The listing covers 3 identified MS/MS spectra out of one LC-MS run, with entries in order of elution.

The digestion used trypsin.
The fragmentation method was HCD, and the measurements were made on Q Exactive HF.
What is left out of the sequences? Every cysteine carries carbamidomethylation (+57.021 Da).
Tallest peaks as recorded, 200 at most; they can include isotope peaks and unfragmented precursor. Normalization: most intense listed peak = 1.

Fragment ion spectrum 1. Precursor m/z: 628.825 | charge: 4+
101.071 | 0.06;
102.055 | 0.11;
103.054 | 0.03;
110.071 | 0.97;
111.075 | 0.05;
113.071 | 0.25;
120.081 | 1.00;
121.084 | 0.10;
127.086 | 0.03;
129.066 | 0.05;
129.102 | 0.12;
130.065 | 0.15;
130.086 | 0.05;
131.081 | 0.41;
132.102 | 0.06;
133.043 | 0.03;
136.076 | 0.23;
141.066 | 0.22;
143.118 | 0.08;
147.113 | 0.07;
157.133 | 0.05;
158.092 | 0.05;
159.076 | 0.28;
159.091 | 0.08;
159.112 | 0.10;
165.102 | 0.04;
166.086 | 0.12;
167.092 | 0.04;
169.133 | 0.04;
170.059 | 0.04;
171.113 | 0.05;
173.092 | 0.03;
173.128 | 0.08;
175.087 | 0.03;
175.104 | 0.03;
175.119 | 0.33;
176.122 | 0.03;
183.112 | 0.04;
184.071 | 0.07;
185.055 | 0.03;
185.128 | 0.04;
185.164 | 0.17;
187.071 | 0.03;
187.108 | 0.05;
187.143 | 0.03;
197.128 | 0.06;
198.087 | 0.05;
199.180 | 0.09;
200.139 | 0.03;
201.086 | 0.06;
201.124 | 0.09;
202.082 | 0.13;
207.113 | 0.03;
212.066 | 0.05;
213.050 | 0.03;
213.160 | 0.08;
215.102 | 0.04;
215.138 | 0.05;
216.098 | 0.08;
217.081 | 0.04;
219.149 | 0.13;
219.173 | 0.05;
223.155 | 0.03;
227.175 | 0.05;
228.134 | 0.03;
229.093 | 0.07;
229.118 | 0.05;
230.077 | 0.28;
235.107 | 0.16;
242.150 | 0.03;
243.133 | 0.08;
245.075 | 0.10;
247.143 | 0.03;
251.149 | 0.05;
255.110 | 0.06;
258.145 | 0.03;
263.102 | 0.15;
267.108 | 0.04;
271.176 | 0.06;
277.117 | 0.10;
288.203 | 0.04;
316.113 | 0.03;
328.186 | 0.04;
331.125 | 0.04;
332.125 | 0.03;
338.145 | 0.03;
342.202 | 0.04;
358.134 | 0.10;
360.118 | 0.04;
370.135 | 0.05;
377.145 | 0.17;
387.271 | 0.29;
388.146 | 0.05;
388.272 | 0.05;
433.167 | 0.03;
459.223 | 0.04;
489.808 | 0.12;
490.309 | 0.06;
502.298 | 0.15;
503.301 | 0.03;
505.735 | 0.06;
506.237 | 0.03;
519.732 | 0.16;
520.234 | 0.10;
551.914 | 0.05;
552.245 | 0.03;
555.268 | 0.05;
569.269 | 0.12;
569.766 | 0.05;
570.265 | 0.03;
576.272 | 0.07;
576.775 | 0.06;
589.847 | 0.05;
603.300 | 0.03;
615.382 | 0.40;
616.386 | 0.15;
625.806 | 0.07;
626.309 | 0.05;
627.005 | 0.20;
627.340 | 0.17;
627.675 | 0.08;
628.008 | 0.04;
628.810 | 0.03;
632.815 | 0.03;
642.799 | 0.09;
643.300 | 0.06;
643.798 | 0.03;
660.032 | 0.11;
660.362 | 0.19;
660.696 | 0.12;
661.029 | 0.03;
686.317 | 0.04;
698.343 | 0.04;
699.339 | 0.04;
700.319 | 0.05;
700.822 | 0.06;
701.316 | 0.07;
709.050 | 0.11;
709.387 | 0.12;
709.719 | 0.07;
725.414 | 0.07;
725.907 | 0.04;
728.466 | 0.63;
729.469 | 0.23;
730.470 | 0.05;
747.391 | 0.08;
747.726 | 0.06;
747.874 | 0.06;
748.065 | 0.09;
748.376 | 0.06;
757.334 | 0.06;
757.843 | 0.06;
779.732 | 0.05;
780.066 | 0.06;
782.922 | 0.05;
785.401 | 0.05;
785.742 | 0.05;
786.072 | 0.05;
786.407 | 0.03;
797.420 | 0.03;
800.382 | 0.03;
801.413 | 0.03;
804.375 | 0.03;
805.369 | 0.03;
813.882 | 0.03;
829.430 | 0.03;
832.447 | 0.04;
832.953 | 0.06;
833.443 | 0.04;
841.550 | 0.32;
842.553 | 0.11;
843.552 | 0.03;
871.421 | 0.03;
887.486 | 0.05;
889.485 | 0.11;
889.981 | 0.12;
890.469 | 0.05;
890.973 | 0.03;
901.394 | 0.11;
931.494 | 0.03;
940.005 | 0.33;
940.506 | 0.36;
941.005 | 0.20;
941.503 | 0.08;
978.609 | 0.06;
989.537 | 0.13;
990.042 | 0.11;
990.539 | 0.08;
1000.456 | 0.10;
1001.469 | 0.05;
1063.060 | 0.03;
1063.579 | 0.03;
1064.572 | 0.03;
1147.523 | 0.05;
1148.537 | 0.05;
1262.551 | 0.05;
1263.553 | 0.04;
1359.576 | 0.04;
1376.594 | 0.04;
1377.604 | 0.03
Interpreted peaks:
| m/z | ion |
|---|---|
| 175.119 | y1 |
| 288.203 | y2 |
| 387.271 | y3 |
| 502.298 | y4 |
| 615.382 | y5 |
| 728.466 | y6 |
| 841.550 | y7 |
| 978.609 | y8 |
| 489.808 | y8^2+ |
| 589.847 | y10^2+ |
| 725.414 | y12^2+ |
| 782.922 | y13^2+ |
| 889.485 | y15^2+ |
| 940.005 | y16^2+ |
| 627.005 | y16^3+ |
| 989.537 | y17^2+ |
| 660.032 | y17^3+ |
| 709.050 | y18^3+ |
| 747.391 | y19^3+ |
| 785.401 | y20^3+ |
| 159.076 | b2 |
| 388.146 | b4 |
| 158.092 | y1-17 |
| 271.176 | y2-17 |
| 931.494 | y16-17^2+ |
| 141.066 | b2-18 |
| 255.110 | b3-18 |
| 370.135 | b4-18 |
| 131.081 | a2 |
| 173.092 | int AE-28 |
| 173.128 | int VT-28 |
| 183.112 | int VT-18 |
| 185.164 | int VI-28 |
| 187.071 | int DA |
| 187.108 | int VD-28 |
| 198.087 | int TN-18 |
| 199.180 | int LI-28 |
| 201.086 | int AE |
| 201.124 | int VT |
| 202.082 | int ND-28 |
| 213.160 | int VI |
| 215.102 | int VD |
| 216.098 | int TN |
| 219.149 | int FV-28 |
| 223.155 | int HL-28 |
| 227.175 | int LI |
| 229.118 | int ID |
| 230.077 | int ND |
| 235.107 | int DF-28 |
| 247.143 | int FV |
| 251.149 | int HL |
| 263.102 | int DF |
| 267.108 | int EH |
| 316.113 | int DAE |
| 328.186 | int IDV |
| 331.125 | int TND |
| 338.145 | int AEH |
| 342.202 | int IID |
| 377.145 | int NDF |
| 102.055 | E immonium |
| 110.071 | H immonium |
| 120.081 | F immonium |
| 111.075 | H immonium isotope |
| 121.084 | F immonium isotope |
| 176.122 | y1 isotope |
| 388.272 | y3 isotope |
| 490.309 | y8^2+ isotope |
| 503.301 | y4 isotope |
| 616.386 | y5 isotope |
| 627.340 | y16^3+ isotope |
| 627.675 | y16^3+ 2nd isotope |
| 628.008 | y16^3+ 3rd isotope |
| 660.362 | y17^3+ isotope |
| 660.696 | y17^3+ 2nd isotope |
| 661.029 | y17^3+ 3rd isotope |
| 709.387 | y18^3+ isotope |
| 709.719 | y18^3+ 2nd isotope |
| 729.469 | y6 isotope |
| 730.470 | y6 2nd isotope |
| 747.726 | y19^3+ isotope |
| 748.065 | y19^3+ 2nd isotope |
| 842.553 | y7 isotope |
| 843.552 | y7 2nd isotope |
| 889.981 | y15^2+ isotope |
| 940.506 | y16^2+ isotope |
| 941.005 | y16^2+ 2nd isotope |
| 941.503 | y16^2+ 3rd isotope |
| 990.042 | y17^2+ isotope |
| 990.539 | y17^2+ 2nd isotope |
Candidate peptides: {"GTNDFVTNVDRDAEHLIIDVIR": "secure"}
Bond coverage: 17 of 21

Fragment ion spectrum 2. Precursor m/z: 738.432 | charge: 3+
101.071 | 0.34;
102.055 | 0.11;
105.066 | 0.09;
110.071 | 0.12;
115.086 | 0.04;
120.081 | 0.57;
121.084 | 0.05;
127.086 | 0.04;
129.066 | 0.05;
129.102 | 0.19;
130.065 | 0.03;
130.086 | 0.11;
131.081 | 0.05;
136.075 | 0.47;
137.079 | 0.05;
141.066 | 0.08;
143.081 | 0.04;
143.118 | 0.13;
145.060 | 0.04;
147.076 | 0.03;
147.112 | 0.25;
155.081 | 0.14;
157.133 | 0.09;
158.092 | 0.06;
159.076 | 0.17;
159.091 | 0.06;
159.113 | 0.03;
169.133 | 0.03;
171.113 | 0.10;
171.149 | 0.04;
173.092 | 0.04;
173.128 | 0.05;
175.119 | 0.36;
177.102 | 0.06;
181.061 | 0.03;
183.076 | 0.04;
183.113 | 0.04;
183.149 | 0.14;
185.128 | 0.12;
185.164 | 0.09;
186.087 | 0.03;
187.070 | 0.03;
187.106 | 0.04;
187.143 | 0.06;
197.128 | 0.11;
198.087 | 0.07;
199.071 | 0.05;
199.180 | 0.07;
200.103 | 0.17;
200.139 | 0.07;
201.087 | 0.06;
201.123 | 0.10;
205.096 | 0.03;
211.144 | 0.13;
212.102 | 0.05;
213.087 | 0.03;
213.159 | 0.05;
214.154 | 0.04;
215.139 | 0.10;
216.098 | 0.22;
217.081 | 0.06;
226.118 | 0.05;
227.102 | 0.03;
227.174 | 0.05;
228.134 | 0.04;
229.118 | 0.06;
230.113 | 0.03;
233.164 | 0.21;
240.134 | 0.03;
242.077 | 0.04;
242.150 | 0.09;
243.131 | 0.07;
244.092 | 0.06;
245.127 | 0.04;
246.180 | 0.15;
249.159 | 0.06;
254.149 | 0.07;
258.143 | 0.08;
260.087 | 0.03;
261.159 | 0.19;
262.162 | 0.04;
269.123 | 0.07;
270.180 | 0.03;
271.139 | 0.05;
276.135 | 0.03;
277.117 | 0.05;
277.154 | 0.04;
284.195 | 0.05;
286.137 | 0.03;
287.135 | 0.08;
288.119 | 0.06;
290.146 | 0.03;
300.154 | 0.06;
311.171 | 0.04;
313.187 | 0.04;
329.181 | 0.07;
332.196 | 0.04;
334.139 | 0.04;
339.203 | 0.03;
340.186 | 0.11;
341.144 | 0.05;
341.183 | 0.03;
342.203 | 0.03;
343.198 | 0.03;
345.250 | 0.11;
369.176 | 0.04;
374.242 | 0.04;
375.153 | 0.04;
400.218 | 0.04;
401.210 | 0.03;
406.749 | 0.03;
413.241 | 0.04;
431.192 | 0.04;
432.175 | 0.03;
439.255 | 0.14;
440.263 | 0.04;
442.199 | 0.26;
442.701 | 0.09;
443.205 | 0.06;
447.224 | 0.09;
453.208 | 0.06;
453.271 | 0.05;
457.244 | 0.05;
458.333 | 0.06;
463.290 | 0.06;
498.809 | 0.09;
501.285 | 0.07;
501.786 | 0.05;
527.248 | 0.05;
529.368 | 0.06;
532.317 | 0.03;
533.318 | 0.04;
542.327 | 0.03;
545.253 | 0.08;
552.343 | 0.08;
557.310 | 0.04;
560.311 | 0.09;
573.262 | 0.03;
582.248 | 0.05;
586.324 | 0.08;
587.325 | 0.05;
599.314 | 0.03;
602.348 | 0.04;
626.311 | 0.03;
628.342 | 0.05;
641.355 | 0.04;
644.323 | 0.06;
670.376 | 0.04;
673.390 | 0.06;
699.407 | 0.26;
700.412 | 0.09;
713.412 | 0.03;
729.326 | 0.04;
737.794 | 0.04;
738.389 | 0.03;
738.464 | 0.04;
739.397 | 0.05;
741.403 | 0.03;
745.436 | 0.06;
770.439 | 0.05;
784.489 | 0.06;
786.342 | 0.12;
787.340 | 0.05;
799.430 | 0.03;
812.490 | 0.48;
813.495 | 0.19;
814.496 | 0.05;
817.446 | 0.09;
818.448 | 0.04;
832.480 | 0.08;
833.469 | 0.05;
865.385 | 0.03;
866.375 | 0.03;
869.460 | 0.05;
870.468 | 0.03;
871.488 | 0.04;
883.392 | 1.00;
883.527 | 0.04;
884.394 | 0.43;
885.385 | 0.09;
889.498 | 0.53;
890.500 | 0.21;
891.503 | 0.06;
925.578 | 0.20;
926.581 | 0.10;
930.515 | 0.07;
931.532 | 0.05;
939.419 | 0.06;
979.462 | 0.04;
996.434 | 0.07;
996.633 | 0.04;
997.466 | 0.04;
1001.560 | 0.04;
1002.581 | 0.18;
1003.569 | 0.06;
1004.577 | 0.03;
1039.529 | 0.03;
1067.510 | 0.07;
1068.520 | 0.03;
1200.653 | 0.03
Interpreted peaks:
| m/z | ion |
|---|---|
| 147.112 | y1 |
| 246.180 | y2 |
| 345.250 | y3 |
| 173.128 | y3^2+ |
| 458.333 | y4 |
| 529.368 | y5 |
| 832.480 | y8 |
| 889.498 | y9 |
| 1002.581 | y10 |
| 211.144 | b2 |
| 453.271 | b4 |
| 552.343 | b5 |
| 699.407 | b6 |
| 812.490 | b7 |
| 925.578 | b8 |
| 129.102 | y1-18 |
| 130.086 | y1-17 |
| 871.488 | y9-18 |
| 557.310 | y11-17^2+ |
| 1200.653 | y12-17 |
| 183.149 | a2 |
| 240.134 | int LGS-18 |
| 258.143 | int LGS |
| 269.123 | int ASQ-18 |
| 284.195 | int ALV |
| 287.135 | int ASQ |
| 288.119 | int SEA |
| 311.171 | int SQL-18 |
| 329.181 | int SQL |
| 340.186 | int PIE |
| 342.203 | int IEV |
| 374.242 | int FLI |
| 375.153 | int SSEA |
| 400.218 | int IASQ |
| 413.241 | int EALV |
| 439.255 | int PIEV |
| 586.324 | int PIEVF |
| 101.071 | Q immonium |
| 102.055 | E immonium |
| 120.081 | F immonium |
| 121.084 | F immonium isotope |
| 440.263 | int PIEV isotope |
| 587.325 | int PIEVF isotope |
| 700.412 | b6 isotope |
| 813.495 | b7 isotope |
| 814.496 | b7 2nd isotope |
| 890.500 | y9 isotope |
| 891.503 | y9 2nd isotope |
| 926.581 | b8 isotope |
Candidate peptides: {"LPIEVFLIASQLGSSEALVVK": "secure"}
Bond coverage: 14 of 20

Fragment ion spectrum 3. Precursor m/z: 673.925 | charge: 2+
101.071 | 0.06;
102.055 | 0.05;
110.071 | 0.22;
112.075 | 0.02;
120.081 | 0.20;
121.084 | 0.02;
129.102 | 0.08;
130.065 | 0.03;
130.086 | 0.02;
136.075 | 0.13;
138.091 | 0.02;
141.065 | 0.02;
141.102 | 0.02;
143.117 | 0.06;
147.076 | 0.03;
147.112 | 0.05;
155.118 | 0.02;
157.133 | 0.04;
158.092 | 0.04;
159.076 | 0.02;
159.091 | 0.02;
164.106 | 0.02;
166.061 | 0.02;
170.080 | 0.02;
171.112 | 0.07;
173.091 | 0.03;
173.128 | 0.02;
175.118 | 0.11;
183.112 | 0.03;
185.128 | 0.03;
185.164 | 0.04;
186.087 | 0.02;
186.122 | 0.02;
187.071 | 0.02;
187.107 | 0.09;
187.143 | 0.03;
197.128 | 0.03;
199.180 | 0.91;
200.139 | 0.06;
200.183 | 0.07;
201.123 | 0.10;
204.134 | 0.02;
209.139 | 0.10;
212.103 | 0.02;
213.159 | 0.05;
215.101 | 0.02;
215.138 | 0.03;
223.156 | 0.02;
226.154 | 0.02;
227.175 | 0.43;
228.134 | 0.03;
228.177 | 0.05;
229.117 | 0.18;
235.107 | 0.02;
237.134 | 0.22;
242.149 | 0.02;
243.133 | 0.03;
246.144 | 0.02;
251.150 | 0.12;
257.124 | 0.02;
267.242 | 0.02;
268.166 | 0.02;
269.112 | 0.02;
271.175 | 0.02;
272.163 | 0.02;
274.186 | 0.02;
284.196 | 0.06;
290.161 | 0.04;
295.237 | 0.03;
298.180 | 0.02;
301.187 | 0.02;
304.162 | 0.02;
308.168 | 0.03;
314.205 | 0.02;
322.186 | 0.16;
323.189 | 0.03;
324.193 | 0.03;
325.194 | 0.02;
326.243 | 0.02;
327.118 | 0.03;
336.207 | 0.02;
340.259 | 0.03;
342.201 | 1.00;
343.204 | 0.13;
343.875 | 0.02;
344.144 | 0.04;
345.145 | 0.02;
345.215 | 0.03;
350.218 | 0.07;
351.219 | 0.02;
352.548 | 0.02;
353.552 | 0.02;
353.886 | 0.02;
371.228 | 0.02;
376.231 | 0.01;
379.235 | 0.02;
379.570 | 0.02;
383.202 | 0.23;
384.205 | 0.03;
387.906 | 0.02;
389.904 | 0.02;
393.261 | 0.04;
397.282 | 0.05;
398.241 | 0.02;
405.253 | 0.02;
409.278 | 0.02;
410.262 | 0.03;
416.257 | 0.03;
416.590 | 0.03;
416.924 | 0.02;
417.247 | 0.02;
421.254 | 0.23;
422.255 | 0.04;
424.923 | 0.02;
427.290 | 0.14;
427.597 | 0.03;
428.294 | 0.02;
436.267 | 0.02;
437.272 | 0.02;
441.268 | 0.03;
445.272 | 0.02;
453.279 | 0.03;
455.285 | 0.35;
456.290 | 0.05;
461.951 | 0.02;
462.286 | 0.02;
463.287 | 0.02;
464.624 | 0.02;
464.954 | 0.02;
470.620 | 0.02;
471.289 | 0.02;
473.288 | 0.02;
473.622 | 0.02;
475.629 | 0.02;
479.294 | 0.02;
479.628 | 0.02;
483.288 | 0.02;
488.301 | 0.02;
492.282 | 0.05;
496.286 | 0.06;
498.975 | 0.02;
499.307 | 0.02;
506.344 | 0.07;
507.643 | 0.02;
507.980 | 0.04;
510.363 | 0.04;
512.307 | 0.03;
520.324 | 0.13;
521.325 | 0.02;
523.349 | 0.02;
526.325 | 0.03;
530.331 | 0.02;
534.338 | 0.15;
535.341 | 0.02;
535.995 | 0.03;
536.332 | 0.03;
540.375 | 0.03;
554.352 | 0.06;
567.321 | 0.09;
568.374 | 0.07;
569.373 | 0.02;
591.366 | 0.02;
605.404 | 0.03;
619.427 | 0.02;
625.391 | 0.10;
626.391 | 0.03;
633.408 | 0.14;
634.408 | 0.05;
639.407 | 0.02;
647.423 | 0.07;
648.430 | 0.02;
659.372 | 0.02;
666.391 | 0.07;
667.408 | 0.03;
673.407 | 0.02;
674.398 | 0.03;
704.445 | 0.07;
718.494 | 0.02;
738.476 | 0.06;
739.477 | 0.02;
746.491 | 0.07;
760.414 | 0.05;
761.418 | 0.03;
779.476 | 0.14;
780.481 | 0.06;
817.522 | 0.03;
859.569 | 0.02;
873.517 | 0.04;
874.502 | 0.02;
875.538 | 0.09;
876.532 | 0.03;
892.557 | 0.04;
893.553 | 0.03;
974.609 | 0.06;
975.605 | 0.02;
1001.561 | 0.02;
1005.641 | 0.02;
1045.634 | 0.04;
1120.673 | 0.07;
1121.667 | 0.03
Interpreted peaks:
| m/z | ion |
|---|---|
| 147.076 | y2 |
| 246.144 | y3 |
| 383.202 | y4 |
| 496.286 | y5 |
| 567.321 | y6 |
| 666.391 | y7 |
| 779.476 | y8 |
| 892.557 | y9 |
| 1005.641 | y10 |
| 1120.673 | y11 |
| 227.175 | b2 |
| 342.201 | b3 |
| 455.285 | b4 |
| 568.374 | b5 |
| 228.134 | y3-18 |
| 324.193 | b3-18 |
| 437.272 | b4-18 |
| 199.180 | a2 |
| 314.205 | a3 |
| 427.290 | a4 |
| 540.375 | a5 |
| 143.117 | int VA-28 |
| 157.133 | int AL-28 |
| 171.112 | int VA |
| 185.128 | int AL |
| 185.164 | int LV-28 |
| 201.123 | int ID-28 |
| 209.139 | int HV-28 |
| 213.159 | int LV |
| 223.156 | int LH-28 |
| 229.117 | int ID |
| 237.134 | int HV |
| 251.150 | int LH |
| 284.196 | int LVA |
| 308.168 | int HVA |
| 322.186 | int ALH |
| 326.243 | int ILV |
| 340.259 | int LIL |
| 350.218 | int LHV |
| 397.282 | int ILVA |
| 421.254 | int VALH |
| 110.071 | H immonium |
| 200.183 | a2 isotope |
| 228.177 | b2 isotope |
| 323.189 | int ALH isotope |
| 343.204 | b3 isotope |
| 351.219 | int LHV isotope |
| 384.205 | y4 isotope |
| 422.255 | int VALH isotope |
| 428.294 | a4 isotope |
| 456.290 | b4 isotope |
| 569.373 | b5 isotope |
| 780.481 | y8 isotope |
| 893.553 | y9 isotope |
| 1121.667 | y11 isotope |
Candidate peptides: {"LIDLILVALHVAG": "secure"}
Bond coverage: 10 of 12